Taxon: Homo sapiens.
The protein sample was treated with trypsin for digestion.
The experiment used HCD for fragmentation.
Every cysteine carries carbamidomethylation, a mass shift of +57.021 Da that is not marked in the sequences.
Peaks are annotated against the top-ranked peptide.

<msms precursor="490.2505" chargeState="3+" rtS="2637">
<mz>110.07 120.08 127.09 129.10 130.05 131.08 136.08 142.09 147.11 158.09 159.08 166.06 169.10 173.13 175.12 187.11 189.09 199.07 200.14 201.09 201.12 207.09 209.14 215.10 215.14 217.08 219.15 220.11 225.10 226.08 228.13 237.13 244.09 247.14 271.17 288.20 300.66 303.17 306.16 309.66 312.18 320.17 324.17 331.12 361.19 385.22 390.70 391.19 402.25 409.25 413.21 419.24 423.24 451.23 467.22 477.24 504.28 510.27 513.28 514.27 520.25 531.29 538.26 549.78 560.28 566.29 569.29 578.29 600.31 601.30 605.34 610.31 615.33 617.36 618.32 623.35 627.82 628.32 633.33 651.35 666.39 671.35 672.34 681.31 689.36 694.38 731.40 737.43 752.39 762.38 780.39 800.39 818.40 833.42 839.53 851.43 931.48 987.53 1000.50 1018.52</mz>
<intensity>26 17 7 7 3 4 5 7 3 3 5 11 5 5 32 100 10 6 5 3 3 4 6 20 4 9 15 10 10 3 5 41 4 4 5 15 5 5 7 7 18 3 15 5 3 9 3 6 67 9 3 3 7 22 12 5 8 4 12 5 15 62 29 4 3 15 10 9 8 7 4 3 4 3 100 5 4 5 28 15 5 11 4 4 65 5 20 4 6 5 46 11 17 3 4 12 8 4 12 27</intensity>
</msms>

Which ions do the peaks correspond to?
{"imm(H)": 110.07, "int AS-CO": 131.08, "y1-NH3": 158.09, "int AS": 159.08, "int SL-CO": 173.13, "y1": 175.12, "a2": 187.11, "int SE-CO": 189.09, "int SE-H2O": 199.07, "int NI-CO": 200.14, "int EA": 201.09, "int SL": 201.12, "int HS-H2O": 207.09, "int VH-CO": 209.14, "b2": 215.10, "int SE": 217.08, "int HS": 225.10, "int EN-H2O": 226.08, "int NI": 228.13, "int VH": 237.13, "int EN": 244.09, "y2-NH3": 271.17, "y2": 288.20, "y5-H2O++": 300.66, "int VHS-H2O": 306.16, "y5++": 309.66, "int VHS": 324.17, "int SEN": 331.12, "y3-NH3": 385.22, "b7++": 390.70, "y3": 402.25, "a4": 423.24, "b4": 451.23, "int HSLE": 467.22, "a5": 510.27, "y4-H2O": 513.28, "b5-H2O": 520.25, "y4": 531.29, "b5": 538.26, "y10-H2O++": 569.29, "y10++": 578.29, "y5-H2O": 600.31, "y5": 618.32, "a6": 623.35, "y11++": 627.82, "y11++ isotope": 628.32, "b6-H2O": 633.33, "b6": 651.35, "y6-H2O": 671.35, "y6": 689.36, "a7": 752.39, "b7-H2O": 762.38, "b7": 780.39, "y7-H2O": 800.39, "y7": 818.40, "b8-H2O": 833.42, "b8": 851.43, "y8": 931.48, "y9-H2O": 1000.50, "y9": 1018.52}

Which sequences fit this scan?
N[Deamidated]VVHSLEASENIR (firm)

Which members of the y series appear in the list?
y1, y2, y3, y4, y5, y6, y7, y8, y9, y10 and y11.